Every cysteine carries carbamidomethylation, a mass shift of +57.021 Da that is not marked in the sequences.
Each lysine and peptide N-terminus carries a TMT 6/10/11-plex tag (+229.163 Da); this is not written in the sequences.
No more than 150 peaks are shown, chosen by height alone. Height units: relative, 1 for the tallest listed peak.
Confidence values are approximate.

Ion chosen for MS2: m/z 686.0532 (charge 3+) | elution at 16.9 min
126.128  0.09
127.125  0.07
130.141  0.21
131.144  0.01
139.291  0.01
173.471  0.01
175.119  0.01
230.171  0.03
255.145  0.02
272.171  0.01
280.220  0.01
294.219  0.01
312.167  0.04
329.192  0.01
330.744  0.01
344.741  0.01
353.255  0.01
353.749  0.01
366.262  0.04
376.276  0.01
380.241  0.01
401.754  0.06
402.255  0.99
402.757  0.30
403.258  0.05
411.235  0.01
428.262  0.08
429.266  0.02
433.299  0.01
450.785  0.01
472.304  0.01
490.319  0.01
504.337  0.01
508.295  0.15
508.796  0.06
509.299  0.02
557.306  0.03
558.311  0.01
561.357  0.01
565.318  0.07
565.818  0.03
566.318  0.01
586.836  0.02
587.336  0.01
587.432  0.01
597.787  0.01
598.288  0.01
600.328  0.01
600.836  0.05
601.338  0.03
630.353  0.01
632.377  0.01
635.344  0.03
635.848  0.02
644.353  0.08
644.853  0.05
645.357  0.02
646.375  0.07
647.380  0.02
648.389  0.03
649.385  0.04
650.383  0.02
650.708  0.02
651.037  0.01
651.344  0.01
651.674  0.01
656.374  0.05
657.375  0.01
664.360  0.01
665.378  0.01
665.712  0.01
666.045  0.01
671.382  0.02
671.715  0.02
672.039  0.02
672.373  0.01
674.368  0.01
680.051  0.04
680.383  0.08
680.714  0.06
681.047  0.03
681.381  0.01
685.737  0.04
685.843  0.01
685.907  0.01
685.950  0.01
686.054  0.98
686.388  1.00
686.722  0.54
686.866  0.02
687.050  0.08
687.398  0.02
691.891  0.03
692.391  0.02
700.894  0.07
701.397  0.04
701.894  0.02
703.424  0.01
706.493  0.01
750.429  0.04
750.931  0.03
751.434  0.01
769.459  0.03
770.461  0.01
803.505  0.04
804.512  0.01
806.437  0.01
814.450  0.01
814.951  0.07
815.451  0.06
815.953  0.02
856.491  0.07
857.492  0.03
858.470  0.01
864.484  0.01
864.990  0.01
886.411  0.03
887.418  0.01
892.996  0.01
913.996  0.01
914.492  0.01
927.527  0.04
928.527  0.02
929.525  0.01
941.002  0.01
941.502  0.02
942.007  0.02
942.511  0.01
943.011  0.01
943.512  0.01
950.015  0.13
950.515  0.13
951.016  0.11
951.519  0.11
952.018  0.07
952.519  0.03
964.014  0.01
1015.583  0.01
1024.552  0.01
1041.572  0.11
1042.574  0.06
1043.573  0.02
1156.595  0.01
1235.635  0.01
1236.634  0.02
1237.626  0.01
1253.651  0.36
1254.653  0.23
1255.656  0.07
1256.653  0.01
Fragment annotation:
- 175.119: y1+ +R
- 272.171: y2+ +P
- 329.192: y3+ +G
- 428.262: y4+ +V
- 557.306: y5+ +E
- 656.374: y6+ +V
- 769.459: y7+ +L
- 856.491: y8+ +S
- 927.527: y9+ +A
- 1041.572: y10+ +N
- 1156.595: y11+ +D
- 1253.651: y12+ +P
- 587.432: b1+ +K
- 294.219: b1++
- 344.741: b2++ +T
- 803.505: b3+ +D
- 402.255: b3++
- 450.785: b4++ +P
- 1015.583: b5+ +D
- 508.295: b5++
- 565.318: b6++ +N
- 600.836: b7++ +A
- 644.353: b8++ +S
- 700.894: b9++ +L
- 750.429: b10++ +V
- 814.951: b11++ +E
- 864.484: b12++ +V
- 892.996: b13++ +G
- 255.145: y2-NH3+
- 312.167: y3-NH3+
- 411.235: y4-NH3+
- 1024.552: y10-NH3+
- 1235.635: y12-H2O+
- 1236.634: y12-NH3+
- 635.344: b8-H2O++
- 691.891: b9-H2O++
- 806.437: b11-NH3++
- 680.051: prec-H2O+++
- 680.383: prec-NH3+++
- 686.054: prec+++
- 598.288: int. PDNASL
- 230.171: intact tag
- 126.128: tag reporter
- 127.125: tag reporter
- 130.141: tag reporter
- 131.144: tag reporter
- 402.757: b3++ isotope
- 403.258: b3++ 2nd isotope
- 429.266: y4+ isotope
- 508.796: b5++ isotope
- 509.299: b5++ 2nd isotope
- 558.311: y5+ isotope
- 565.818: b6++ isotope
- 566.318: b6++ 2nd isotope
- 601.338: b7++ isotope
- 635.848: b8-H2O++ isotope
- 644.853: b8++ isotope
- 645.357: b8++ 2nd isotope
- 657.375: y6+ isotope
- 680.714: prec-NH3+++ isotope
- 681.047: prec-NH3+++ 2nd isotope
- 681.381: prec-NH3+++ 3rd isotope
- 686.388: prec+++ isotope
- 686.722: prec+++ 2nd isotope
- 692.391: b9-H2O++ isotope
- 701.397: b9++ isotope
- 701.894: b9++ 2nd isotope
- 750.931: b10++ isotope
- 751.434: b10++ 2nd isotope
- 770.461: y7+ isotope
- 804.512: b3+ isotope
- 815.451: b11++ isotope
- 815.953: b11++ 2nd isotope
- 857.492: y8+ isotope
- 864.990: b12++ isotope
- 928.527: y9+ isotope
- 929.525: y9+ 2nd isotope
- 1042.574: y10+ isotope
- 1043.573: y10+ 2nd isotope
- 1254.653: y12+ isotope
- 1255.656: y12+ 2nd isotope
- 1256.653: y12+ 3rd isotope
Candidate: KTDPDNASLVEVGPR
Confidence in the match: very high
Chemical formula: C83[13C]8H152N22[15N]2O29 | Theoretical neutral mass: 2055.1366 Da | Precursor mass error: +0.6 ppm | Matched intensity: 81% | Bonds covered: 14 of 14 | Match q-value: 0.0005 | Source protein: Brix domain-containing protein (CHLRE_02g095400v5, A0A2K3E1Y3) | Residues: 266-280

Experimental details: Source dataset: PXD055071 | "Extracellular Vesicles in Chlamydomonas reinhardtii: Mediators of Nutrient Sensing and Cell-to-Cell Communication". The biological source of the sample is Chlamydomonas reinhardtii. The sample: material: extracellular vesicles from culture medium. Digestion: trypsin. Which instrument and fragmentation? Orbitrap Fusion and HCD.